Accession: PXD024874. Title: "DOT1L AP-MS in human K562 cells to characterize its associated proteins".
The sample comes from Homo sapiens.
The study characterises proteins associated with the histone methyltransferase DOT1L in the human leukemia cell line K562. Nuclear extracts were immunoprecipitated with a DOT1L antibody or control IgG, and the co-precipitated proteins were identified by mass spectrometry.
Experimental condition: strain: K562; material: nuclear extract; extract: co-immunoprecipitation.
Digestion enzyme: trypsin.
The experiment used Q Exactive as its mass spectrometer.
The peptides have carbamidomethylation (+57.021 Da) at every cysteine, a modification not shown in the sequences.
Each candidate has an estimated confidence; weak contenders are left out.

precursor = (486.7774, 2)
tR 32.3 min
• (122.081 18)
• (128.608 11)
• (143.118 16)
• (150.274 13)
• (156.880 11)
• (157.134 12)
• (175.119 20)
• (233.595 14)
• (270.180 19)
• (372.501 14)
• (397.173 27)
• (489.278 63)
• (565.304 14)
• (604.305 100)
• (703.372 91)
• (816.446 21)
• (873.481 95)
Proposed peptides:
* VGLVDNTVR (99%)
PTMs: none; Elemental formula: C41H73N13O14; Calculated monoisotopic mass: 971.5400 Da; Intensity explained: 69%; Protein: Splicing factor 3B subunit 3 (SF3B3, Q15393); Residues whose order the peaks leave open: G2-L3, N6-V8
Peak assignments: {"y1": 175.119, "b3": 270.180, "y4": 489.278, "y5": 604.305, "y6": 703.372, "y8": 873.481}